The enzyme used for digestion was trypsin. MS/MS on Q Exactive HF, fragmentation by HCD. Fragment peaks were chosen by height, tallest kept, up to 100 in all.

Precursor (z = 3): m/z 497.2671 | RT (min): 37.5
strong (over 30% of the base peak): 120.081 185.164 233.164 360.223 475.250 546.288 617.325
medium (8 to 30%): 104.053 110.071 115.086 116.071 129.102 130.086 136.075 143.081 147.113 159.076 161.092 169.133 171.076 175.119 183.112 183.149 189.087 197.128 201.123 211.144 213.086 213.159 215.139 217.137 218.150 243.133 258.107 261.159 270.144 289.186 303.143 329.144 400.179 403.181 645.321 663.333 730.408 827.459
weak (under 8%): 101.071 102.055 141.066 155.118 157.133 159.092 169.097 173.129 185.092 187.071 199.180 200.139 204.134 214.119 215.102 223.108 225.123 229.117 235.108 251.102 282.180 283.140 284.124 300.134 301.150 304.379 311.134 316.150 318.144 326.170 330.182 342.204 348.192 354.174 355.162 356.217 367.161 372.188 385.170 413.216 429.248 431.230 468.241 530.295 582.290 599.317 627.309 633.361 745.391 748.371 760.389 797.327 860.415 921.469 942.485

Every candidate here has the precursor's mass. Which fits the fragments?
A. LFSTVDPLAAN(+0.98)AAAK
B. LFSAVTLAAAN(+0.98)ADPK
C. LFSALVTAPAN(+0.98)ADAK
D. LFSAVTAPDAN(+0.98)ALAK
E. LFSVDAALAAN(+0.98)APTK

A
Ion matches (b and y): 14 for A, 3 for B, 4 for C, 4 for D and 4 for E.

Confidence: very strong
Fragment matches: 115.086 int AA-CO; 120.081 imm(F); 129.102 y1-H2O; 130.086 y1-NH3; 143.081 int AA; 147.113 y1; 159.076 int AN(+0.98)-CO; 161.092 int ST-CO; 171.076 int ST-H2O; 183.149 int PL-CO; 185.092 int DP-CO; 187.071 int AN(+0.98); 189.087 int ST; 200.139 y2-H2O; 201.123 y2-NH3; 211.144 int PL; 213.086 int DP; 214.119 int AAA; 215.102 int VD; 218.150 y2; 233.164 a2; 235.108 int FS; 258.107 int AAN(+0.98); 261.159 b2; 282.180 int PLA; 289.186 y3; 316.150 int TVD; 326.170 int DPL; 329.144 int AAN(+0.98)A; 330.182 b3-H2O; 348.192 b3; 360.223 y4; 403.181 int STVD; 431.230 b4-H2O; 468.241 int PLAAN(+0.98); 475.250 y5; 530.295 b5-H2O; 546.288 y6; 617.325 y7; 645.321 b6-H2O; 663.333 b6; 730.408 y8; 760.389 b7; 827.459 y9; 942.485 y10